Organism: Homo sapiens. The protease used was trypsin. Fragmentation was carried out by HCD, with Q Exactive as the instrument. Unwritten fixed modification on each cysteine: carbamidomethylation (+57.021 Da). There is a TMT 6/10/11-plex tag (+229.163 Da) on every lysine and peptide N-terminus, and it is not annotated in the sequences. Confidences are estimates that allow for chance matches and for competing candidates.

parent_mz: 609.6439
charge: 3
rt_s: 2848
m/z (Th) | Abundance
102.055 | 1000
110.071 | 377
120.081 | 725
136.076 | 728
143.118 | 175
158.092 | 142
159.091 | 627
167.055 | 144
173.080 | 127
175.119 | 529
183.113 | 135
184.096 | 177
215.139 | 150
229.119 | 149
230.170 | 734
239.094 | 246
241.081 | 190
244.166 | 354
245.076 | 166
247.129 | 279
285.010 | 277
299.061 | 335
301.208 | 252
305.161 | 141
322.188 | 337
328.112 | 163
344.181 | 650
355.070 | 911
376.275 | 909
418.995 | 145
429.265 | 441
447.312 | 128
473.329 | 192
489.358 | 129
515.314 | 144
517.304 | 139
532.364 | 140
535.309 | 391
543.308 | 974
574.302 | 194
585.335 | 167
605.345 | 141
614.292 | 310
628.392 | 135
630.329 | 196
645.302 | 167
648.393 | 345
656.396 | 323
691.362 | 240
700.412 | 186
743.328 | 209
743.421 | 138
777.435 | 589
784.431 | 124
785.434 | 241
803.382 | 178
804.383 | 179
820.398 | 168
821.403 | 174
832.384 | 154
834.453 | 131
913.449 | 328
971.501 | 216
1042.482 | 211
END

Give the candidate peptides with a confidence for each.
AQNLEEGIEYEFR (confidence 99%)

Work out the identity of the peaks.
102.055 is imm(E) | 120.081 is imm(F) | 136.076 is imm(Y) | 158.092 is y1-NH3 | 175.119 is y1 | 230.170 is tag ion | 301.208 is b1 | 305.161 is y2-NH3 | 322.188 is y2 | 429.265 is b2 | 515.314 is a3 | 543.308 is b3 | 614.292 is y4 | 656.396 is b4 | 743.328 is y5 | 785.434 is b5 | 913.449 is y7 | 971.501 is b7 | 1042.482 is y8

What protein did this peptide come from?
Titin (TTN, Q8WZ42), residues 24411 to 24423.